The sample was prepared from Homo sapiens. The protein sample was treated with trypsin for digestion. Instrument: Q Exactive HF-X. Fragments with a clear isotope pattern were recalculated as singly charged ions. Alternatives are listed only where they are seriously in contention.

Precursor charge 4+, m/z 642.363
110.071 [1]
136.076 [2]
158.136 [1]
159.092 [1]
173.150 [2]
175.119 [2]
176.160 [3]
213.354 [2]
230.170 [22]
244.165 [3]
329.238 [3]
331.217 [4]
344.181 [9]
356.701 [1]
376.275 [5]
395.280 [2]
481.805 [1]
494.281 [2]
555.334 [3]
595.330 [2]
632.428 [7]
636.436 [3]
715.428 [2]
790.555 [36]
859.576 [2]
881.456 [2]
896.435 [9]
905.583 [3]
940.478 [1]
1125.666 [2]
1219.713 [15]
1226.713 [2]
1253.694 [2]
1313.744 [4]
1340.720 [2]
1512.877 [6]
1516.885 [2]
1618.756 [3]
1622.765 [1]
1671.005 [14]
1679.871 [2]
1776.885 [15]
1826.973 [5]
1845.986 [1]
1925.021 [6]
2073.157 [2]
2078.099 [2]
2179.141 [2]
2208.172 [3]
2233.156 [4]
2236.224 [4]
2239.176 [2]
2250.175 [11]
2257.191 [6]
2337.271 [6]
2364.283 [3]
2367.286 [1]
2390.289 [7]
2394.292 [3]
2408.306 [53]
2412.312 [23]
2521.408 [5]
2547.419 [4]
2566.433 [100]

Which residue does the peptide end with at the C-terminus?
Lysine, K.

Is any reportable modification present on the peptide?
Yes, as follows: a TMT 6/10/11-plex tag on the N-terminus, a TMT 6/10/11-plex tag on K6, deamidation on N11, a TMT 6/10/11-plex tag on K13 and a TMT 6/10/11-plex tag on K14.

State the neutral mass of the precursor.
(m/z − 1.00728) × 4 = 2565.423 Da.

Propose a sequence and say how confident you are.
1. [TMT6plex]-TYTWDK[TMT6plex]STYGN[Deamidated]GK[TMT6plex]K[TMT6plex] [99%]

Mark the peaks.
136.076 -> imm. Y; 159.092 -> imm. W; 230.170 -> tag ion; 331.217 -> b1; 376.275 -> y1; 481.805 -> y5^2; 494.281 -> b2; 595.330 -> b3; 790.555 -> y3; 896.435 -> b5; 905.583 -> y4; 1125.666 -> y6; 1226.713 -> y7; 1253.694 -> b6; 1313.744 -> y8; 1340.720 -> b7; 1671.005 -> y9; 1776.885 -> b11; 2073.157 -> y12; 2236.224 -> y13; 2566.433 -> prec

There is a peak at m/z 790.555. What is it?
The annotation at m/z 790.555 is y3, which stands for the last 3 residues (GKK), charge 1+.

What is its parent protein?
Uridylate-specific endoribonuclease (ENDOU, P21128), residues 386 to 399.

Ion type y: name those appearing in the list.
y1, y3, y4, y5, y6, y7, y8, y9, y12 and y13.

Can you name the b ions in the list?
b1, b2, b3, b5, b6, b7 and b11.